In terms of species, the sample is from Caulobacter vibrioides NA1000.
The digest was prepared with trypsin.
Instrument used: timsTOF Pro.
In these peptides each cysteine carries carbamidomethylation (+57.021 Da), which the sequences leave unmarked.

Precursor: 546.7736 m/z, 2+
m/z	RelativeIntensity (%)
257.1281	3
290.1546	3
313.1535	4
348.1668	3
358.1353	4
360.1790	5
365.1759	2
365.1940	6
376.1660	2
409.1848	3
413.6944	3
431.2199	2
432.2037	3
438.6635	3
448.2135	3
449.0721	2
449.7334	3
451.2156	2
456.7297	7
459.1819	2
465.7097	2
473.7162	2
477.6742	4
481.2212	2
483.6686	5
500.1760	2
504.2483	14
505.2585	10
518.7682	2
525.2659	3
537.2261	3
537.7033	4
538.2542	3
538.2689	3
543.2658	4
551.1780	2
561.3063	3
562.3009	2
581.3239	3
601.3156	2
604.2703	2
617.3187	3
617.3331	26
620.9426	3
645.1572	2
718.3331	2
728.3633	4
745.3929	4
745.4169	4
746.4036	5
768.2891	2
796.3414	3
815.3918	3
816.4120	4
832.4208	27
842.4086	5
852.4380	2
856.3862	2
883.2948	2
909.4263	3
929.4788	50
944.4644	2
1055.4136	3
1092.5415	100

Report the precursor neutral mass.
It comes to 1091.533 Da, via (m/z − 1.00728) × 2.

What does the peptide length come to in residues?
10 residues in total.

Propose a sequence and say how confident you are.
YPSQLSGGQR
How sure: 99%

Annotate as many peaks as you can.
{"y9-NH3++": 456.7297, "b4-NH3": 459.1819, "y5": 504.2483, "parent-NH3++": 538.2689, "y6": 617.3331, "y7-NH3": 728.3633, "y7": 745.3929, "y8-NH3": 815.3918, "y8": 832.4208, "y9": 929.4788, "parent": 1092.5415}